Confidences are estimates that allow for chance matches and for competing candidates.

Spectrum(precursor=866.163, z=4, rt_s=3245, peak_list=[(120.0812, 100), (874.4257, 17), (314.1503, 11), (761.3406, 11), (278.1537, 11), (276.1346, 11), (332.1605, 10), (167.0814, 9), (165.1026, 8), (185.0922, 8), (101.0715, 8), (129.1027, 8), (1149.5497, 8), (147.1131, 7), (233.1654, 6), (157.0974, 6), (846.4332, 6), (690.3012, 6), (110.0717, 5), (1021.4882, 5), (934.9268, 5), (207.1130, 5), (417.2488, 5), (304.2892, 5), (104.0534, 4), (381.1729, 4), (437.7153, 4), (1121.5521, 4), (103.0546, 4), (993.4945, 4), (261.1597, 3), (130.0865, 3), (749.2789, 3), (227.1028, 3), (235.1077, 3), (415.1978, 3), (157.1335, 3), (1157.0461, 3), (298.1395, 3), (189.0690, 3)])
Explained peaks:
147.1131: y1 +K
278.1537: y2 +M
934.9268: y17^2
1157.0461: y21^2
690.3012: b5
761.3406: b6 +A
381.1729: b6^2
874.4257: b7 +L
437.7153: b7^2
1021.4882: b8 +F
1149.5497: b9 +Q
129.1027: y1-H2O
130.0865: y1-NH3
846.4332: a7
993.4945: a8
1121.5521: a9
157.0974: internal PS-CO
167.0814: internal PS-H2O
185.0922: internal PS
189.0690: internal GM
207.1130: internal SF-CO
227.1028: internal PE
233.1654: internal LF-CO
235.1077: internal SF
261.1597: internal LF
276.1346: internal FQ
298.1395: internal PEA
314.1503: internal PSF-H2O
332.1605: internal PSF
101.0715: imm. Q
104.0534: imm. M
110.0717: imm. H
120.0812: imm. F
Proposed sequence: FRC[Carbamidomethyl]PEALFQPSFLGMESSGIHETTFNSIMK (0.90)
Monoisotopic mass: 3460.6254 Da | Bonds covered: 8 of 29 | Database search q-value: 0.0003

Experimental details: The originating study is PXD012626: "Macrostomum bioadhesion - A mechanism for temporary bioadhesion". The sample was sourced from Macrostomum lignano. Footprint, tail tissue or PNA pull-down proteins reduced (DTT), alkylated (iodoacetamide), digested with trypsin, chymotrypsin, V8, LysC or LysN, ZipTip C18 cleanup; nano-HPLC C18 column coupled to Q Exactive. Proteins were proteolysed with trypsin. Instrument: Q Exactive (fragmentation by HCD).